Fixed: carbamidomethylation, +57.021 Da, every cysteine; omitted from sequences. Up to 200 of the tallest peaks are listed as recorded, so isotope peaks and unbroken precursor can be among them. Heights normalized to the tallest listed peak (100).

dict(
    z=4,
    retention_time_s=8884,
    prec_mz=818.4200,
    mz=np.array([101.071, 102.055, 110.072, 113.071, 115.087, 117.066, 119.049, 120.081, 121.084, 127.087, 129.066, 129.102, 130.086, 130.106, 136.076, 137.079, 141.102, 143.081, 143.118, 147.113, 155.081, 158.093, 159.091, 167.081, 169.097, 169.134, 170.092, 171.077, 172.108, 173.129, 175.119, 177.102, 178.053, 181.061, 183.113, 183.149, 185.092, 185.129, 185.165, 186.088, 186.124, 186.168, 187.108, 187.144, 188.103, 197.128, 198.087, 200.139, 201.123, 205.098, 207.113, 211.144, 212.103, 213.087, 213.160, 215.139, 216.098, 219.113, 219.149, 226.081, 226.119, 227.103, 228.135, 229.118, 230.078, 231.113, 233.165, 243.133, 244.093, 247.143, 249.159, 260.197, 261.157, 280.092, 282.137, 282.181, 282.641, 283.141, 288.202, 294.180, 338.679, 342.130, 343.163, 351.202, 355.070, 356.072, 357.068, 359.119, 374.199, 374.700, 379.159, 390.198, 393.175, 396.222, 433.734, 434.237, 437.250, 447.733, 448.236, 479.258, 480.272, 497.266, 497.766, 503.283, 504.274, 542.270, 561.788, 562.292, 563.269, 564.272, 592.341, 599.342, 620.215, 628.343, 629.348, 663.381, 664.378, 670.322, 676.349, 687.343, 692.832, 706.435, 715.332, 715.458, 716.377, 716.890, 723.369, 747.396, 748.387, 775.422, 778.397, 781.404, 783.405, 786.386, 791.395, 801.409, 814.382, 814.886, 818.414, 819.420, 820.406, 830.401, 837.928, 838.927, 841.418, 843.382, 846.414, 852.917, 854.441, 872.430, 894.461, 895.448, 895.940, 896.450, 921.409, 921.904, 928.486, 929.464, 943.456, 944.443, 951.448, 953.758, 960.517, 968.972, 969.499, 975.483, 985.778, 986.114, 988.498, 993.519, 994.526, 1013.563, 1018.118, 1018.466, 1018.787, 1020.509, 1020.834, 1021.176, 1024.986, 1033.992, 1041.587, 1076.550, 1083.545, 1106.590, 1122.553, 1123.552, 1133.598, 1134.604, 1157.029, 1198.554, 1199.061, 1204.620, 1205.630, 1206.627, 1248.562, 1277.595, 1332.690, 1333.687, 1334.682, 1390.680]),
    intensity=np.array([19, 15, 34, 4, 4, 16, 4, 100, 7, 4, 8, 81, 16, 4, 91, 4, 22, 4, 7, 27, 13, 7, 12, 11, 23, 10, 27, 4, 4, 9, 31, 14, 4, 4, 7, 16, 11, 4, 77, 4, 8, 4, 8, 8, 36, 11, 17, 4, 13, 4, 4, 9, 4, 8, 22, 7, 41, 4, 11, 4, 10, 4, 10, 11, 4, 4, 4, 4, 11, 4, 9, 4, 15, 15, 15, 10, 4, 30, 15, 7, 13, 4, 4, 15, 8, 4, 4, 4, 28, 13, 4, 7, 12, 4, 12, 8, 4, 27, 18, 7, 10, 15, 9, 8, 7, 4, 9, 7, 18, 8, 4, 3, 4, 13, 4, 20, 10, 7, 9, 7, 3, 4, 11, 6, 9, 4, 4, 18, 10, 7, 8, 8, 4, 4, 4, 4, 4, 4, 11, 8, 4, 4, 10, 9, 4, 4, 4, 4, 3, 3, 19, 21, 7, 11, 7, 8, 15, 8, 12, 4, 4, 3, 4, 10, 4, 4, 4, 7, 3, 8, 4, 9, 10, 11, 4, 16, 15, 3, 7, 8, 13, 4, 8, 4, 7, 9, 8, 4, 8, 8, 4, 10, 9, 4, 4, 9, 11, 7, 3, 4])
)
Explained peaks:
  101.071 imm. Q
  102.055 imm. E
  110.072 imm. H
  120.081 imm. F
  121.084 imm. F isotope
  129.102 y1-H2O
  130.086 y1-NH3
  130.106 y1-H2O isotope
  147.113 y1
  185.165 a2
  186.168 a2 isotope
  213.160 b2
  294.180 y2
  343.163 internal NEV
  351.202 y3
  359.119 internal DNE
  479.258 y4
  480.272 b9++
  503.283 y9++
  563.269 internal PGRHD
  564.272 internal PGRHD isotope
  592.341 y5
  663.381 y6
  664.378 y6 isotope
  676.349 internal PGRHDI
  716.377 y14++
  775.422 b7
  778.397 y7
  818.414 precursor++++
  837.928 y16++
  895.448 y17++
  968.972 y18++
  988.498 y9-NH3
  1024.986 y19-NH3++
  1106.590 b10
  1133.598 y11
  1134.604 y11 isotope
  1204.620 y12
  1205.630 y12 isotope
  1206.627 y12 2nd isotope
  1332.690 y13
  1333.687 y13 isotope
  1334.682 y13 2nd isotope
Peptide matches: {"LVPGRHDIAFVEFDNEVQAGAARDALQGFK": "secure"}
Mods: none; Elemental formula: C146H224N42O44; Precursor error: -2.2 ppm; Intensity explained: 32%; Bonds covered: 19 of 29; Protein: U1 small nuclear ribonucleoprotein A (SNRPA, P09012); Protein positions: 239-268

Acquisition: This one is from Homo sapiens. Sample details: material: peripheral blood mononuclear cells; treatment: inflammatory stimulation plus dexamethasone; extract: nuclear proteins; method: Q Exactive LC-MS/MS. Digestion of the proteins employed trypsin. Peptides were fragmented with HCD.